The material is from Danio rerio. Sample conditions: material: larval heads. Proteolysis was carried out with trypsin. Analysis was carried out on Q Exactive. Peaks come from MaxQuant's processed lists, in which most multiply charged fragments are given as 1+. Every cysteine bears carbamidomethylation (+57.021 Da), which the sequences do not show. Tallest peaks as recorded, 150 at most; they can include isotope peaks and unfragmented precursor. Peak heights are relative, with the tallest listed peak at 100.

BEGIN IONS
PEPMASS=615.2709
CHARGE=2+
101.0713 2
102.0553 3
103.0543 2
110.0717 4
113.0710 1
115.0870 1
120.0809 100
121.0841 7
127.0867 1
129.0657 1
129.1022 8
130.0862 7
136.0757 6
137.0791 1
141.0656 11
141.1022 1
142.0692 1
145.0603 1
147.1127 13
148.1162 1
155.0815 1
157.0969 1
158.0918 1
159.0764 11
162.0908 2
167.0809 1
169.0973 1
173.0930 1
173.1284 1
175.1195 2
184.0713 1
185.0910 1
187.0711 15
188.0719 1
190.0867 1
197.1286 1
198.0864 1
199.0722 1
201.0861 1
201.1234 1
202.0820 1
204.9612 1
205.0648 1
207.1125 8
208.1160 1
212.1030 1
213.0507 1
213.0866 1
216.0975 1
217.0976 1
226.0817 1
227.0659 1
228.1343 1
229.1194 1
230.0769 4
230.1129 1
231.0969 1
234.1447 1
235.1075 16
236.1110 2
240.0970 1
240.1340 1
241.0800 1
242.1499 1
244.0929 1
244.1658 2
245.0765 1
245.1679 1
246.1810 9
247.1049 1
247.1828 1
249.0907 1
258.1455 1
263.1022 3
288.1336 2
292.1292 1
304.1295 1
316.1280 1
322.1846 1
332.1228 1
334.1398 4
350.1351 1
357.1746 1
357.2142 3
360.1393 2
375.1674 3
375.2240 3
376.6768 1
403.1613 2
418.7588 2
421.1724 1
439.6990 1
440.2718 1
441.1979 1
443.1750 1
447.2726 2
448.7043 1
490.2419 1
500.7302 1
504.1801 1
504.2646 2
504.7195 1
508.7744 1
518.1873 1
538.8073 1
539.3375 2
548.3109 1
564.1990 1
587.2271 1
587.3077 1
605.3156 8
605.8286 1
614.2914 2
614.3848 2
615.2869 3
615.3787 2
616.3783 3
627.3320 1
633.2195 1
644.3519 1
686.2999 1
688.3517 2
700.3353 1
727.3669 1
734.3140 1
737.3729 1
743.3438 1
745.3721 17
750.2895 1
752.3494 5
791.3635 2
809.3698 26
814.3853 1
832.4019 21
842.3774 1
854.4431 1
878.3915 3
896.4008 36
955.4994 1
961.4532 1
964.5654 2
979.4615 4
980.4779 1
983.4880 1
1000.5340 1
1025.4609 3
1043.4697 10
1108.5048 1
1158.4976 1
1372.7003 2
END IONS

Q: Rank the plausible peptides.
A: ADFSGM[+15.9949]TEEVK (0.99)

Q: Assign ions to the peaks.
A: 102.06 = imm(E) | 120.08 = imm(F) | 121.08 = imm(F) 13C | 129.10 = y1-H2O | 130.09 = y1-NH3 | 145.06 = int SG | 147.11 = y1 | 148.12 = y1 13C | 159.08 = a2 | 187.07 = b2 | 201.12 = int EV-CO | 205.06 = int GM[+15.9949] | 207.11 = int FS-CO | 208.12 = int FS-CO 13C | 213.09 = int TE-H2O | 217.10 = int FS-H2O | 229.12 = int EV | 231.10 = int TE | 235.11 = int FS | 236.11 = int FS 13C | 246.18 = y2 | 247.18 = y2 13C | 249.09 = int M[+15.9949]T | 263.10 = int DF | 292.13 = int FSG | 316.13 = b3-H2O | 332.12 = int DFS-H2O | 334.14 = b3 | 350.14 = int DFS | 357.21 = y3-H2O | 360.14 = int TEE | 375.22 = y3 | 376.68 = y6(2+) | 403.16 = b4-H2O | 421.17 = b4 | 439.70 = y8-H2O(2+) | 448.70 = y8(2+) | 504.26 = y4 | 587.31 = y5-H2O | 605.32 = y5 | 688.35 = y6-CH4SO | 745.37 = y7-CH4SO | 752.35 = y6 | 791.36 = y7-H2O | 809.37 = y7 | 832.40 = y8-CH4SO | 878.39 = y8-H2O | 896.40 = y8 | 1025.46 = y9-H2O | 1043.47 = y9 | 1158.50 = y10

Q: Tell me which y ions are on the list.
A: y1, y2, y3, y4, y5, y6, y7, y8, y9 and y10.

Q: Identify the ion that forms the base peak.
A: Peak m/z 120.0809 -> imm(F): the immonium ion of phenylalanine.

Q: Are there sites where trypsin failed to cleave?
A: Zero missed sites.

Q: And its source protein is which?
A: Serine (Or cysteine) proteinase inhibitor, clade A (Alpha-1 antiproteinase, antitrypsin), member 1, like precursor (serpina1l, A0A8N7V0N1), residues 356 to 366 (shared; other genes: 1).